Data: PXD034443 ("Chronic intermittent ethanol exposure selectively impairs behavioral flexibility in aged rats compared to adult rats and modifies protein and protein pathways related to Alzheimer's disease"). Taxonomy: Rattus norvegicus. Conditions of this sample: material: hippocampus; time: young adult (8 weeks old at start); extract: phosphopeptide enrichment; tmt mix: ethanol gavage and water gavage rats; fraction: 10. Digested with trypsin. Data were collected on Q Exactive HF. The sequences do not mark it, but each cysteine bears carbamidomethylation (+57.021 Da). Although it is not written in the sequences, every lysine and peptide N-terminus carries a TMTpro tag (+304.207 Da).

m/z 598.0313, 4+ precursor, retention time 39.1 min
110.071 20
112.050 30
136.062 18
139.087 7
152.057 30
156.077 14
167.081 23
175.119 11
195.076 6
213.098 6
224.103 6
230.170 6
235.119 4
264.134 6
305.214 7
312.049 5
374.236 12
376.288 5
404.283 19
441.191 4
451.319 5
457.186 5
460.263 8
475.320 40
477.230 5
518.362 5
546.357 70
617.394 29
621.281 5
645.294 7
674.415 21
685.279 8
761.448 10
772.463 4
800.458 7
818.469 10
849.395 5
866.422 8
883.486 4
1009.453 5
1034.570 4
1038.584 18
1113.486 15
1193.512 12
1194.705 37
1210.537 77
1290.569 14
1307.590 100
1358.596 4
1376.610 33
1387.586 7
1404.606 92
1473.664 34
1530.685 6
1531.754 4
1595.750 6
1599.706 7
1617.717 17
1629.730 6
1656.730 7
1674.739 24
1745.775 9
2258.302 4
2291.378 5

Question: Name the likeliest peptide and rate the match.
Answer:
  VAAAGSGPS(+79.97)PPCSPGHDRER 0.99

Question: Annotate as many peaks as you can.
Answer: 110.071 immonium H, 175.119 y1, 305.214 whole tag, 376.288 a1, 404.283 b1, 460.263 y3, 475.320 b2, 477.230 y8 2+, 518.362 a3, 546.357 b3, 617.394 b4, 645.294 y11-H2O 2+, 674.415 b5, 761.448 b6, 800.458 b7-H2O, 818.469 b7, 849.395 y7-NH3, 866.422 y7, 1113.486 y9, 1193.512 y10-NH3, 1210.537 y10, 1290.569 y11-NH3, 1307.590 y11, 1376.610 y12-H3PO4, 1473.664 y13-H3PO4, 1530.685 y14-H3PO4, 1617.717 y15-H3PO4, 1674.739 y16-H3PO4, 1745.775 y17-H3PO4

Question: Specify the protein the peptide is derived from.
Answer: Phosphatidylinositol 4-kinase type 2-alpha (Pi4k2a, Q99M64), residues 38 to 57.

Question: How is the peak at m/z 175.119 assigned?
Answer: The signal at m/z 175.119 is annotated y1: the last residue (R), charge 1+.